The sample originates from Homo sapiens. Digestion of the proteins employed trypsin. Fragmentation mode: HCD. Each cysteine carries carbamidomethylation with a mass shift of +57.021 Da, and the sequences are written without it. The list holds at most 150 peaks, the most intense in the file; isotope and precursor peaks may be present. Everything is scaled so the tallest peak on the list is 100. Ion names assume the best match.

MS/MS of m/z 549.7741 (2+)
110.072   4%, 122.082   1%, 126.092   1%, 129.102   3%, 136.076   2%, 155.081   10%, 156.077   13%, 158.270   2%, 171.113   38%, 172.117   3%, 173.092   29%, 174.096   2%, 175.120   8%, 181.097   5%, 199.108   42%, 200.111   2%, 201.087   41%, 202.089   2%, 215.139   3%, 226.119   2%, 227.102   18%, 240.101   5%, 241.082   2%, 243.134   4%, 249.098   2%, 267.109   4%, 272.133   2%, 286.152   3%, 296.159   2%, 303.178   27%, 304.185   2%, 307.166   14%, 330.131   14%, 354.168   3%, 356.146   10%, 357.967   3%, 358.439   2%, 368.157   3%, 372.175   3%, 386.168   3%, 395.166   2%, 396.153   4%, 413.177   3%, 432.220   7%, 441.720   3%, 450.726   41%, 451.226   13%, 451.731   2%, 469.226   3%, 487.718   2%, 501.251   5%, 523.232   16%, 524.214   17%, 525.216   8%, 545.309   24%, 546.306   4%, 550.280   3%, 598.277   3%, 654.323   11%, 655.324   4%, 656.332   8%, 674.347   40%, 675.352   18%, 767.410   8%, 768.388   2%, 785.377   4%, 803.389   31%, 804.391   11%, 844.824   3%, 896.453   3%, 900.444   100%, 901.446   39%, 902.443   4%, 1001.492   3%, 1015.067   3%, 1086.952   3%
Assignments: 171.113 a2; 172.117 a2+i; 175.120 y1; 181.097 b2-18; 199.108 b2; 200.111 b2+i; 215.139 internal EL-28; 227.102 internal PE; 243.134 internal EL; 286.152 y2-17; 296.159 b3; 303.178 y2; 354.168 internal EEL-18; 356.146 internal PEE; 372.175 internal EEL; 432.220 y3; 441.720 y7-18(2+); 450.726 y7(2+); 451.226 y7(2+)+i; 451.731 y7(2+)+2i; 469.226 internal PEEL; 501.251 y8(2+); 545.309 y4; 598.277 internal PEELE; 656.332 y5-18; 674.347 y5; 675.352 y5+i; 785.377 y6-18; 803.389 y6; 804.391 y6+i; 900.444 y7; 901.446 y7+i; 902.443 y7+2i; 1001.492 y8
Possible peptides:
1) PTPEELEQR [0.99]
PTMs: none | Chemical formula: C46H75N13O18 | Monoisotopic mass: 1097.5353 Da | Mass error: -1.5 ppm | Matched intensity: 66% | Backbone bonds with an ion: 8 of 8 | Protein: Phosphatase and actin regulator 4 (PHACTR4, Q8IZ21) | Position in protein: 593-601